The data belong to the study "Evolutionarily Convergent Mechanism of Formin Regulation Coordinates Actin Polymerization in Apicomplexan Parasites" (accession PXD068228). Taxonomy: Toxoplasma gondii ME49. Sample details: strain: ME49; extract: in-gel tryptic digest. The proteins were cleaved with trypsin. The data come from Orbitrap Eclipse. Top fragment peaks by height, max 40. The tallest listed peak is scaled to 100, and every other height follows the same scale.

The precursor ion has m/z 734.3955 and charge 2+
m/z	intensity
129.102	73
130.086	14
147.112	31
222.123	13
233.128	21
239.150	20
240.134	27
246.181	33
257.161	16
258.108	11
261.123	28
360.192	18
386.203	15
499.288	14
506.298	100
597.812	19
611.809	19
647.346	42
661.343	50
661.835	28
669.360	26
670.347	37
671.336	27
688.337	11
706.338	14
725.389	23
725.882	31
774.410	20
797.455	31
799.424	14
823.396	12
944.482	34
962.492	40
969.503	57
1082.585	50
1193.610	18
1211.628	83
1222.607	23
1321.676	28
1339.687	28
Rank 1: KQELGDKYPYVK
Reliability: 0.99
Error: -0.3 ppm | Intensity explained: 89% | Organism: Toxoplasma gondii | Neutral mass: 1466.776 Da | Order taken from the database: G5-D6, P9-Y10
Peak identities:
129.102 → y1-H2O
130.086 → y1-NH3
147.112 → y1
233.128 → int(YP-CO)
239.150 → b2-H2O
240.134 → b2-NH3
246.181 → y2
257.161 → b2
258.108 → int(QE)
261.123 → int(YP)
360.192 → int(PYV)
386.203 → b3
499.288 → b4
506.298 → y4
611.809 → b10++
661.343 → b11++
661.835 → y11-NH3++
669.360 → y5
670.347 → y11++
671.336 → b6
725.389 → prec-H2O++
725.882 → prec-NH3++
797.455 → y6
799.424 → b7
944.482 → b8-H2O
962.492 → b8
969.503 → y8
1082.585 → y9
1193.610 → y10-H2O
1211.628 → y10
1222.607 → b10
1321.676 → b11
1339.687 → y11